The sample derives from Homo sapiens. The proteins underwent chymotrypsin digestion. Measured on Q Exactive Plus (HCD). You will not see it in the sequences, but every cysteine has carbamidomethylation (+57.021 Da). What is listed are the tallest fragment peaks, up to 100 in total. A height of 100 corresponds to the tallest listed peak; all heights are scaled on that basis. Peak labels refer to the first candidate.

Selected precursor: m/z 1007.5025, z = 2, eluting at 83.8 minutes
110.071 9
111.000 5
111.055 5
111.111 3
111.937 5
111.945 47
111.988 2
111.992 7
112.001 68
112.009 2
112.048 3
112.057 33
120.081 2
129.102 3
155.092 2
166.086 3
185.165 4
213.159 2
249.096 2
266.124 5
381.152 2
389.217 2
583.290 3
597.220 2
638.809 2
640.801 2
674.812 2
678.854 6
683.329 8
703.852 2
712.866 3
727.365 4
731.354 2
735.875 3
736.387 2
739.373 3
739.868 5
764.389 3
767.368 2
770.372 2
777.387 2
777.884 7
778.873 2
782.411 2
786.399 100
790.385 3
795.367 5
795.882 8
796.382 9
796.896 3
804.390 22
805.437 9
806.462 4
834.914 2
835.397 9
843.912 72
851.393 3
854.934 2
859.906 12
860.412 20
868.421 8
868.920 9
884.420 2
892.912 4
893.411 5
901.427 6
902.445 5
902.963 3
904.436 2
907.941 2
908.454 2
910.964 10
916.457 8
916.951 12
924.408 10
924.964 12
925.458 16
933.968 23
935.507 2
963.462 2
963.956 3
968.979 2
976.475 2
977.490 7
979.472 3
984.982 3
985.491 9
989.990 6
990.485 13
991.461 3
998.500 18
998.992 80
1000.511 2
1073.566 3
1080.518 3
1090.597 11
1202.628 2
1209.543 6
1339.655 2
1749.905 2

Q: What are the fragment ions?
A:
y1: 166.086
y8: 1090.597
y10²⁺: 678.854
y11²⁺: 735.875
y12²⁺: 786.399
y13²⁺: 843.912
y14²⁺: 901.427
b2: 213.159
b7: 795.367
b8: 924.408
b10: 1209.543
b11²⁺: 683.329
b12²⁺: 739.868
b13²⁺: 804.390
b14²⁺: 868.421
b15²⁺: 924.964
y3-H2O: 389.217
y8-NH3: 1073.566
y11-NH3²⁺: 727.365
y12-H2O²⁺: 777.387
y12-NH3²⁺: 777.884
y13-H2O²⁺: 834.914
y13-NH3²⁺: 835.397
y14-NH3²⁺: 892.912
b11-NH3²⁺: 674.812
b12-NH3²⁺: 731.354
b13-NH3²⁺: 795.882
b14-NH3²⁺: 859.906
b15-NH3²⁺: 916.457
a2: 185.165
a7: 767.368
precursor-H2O²⁺: 998.500
precursor-NH3²⁺: 998.992
int. NHE: 381.152
immonium H: 110.071
immonium F: 120.081
b13-NH3²⁺ 13C: 796.382
b14-NH3²⁺ 13C: 860.412
b14²⁺ 13C: 868.920
y14-NH3²⁺ 13C: 893.411
b15-NH3²⁺ 13C: 916.951
b15²⁺ 13C: 925.458

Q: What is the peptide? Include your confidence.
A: VLDDTNHERERLEQLF 0.99

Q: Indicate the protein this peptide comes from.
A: 2',3'-cyclic-nucleotide 3'-phosphodiesterase (CNP, P09543), residues 120 to 135.

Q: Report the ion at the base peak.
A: The peak at m/z 786.399 comes from y12²⁺, that is, the last 12 residues (TNHERERLEQLF), charge 2+.

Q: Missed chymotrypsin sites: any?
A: 3, located after L2, L12 and L15.

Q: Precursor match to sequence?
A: theoretical_mz=1007.5031; error=-0.6 ppm.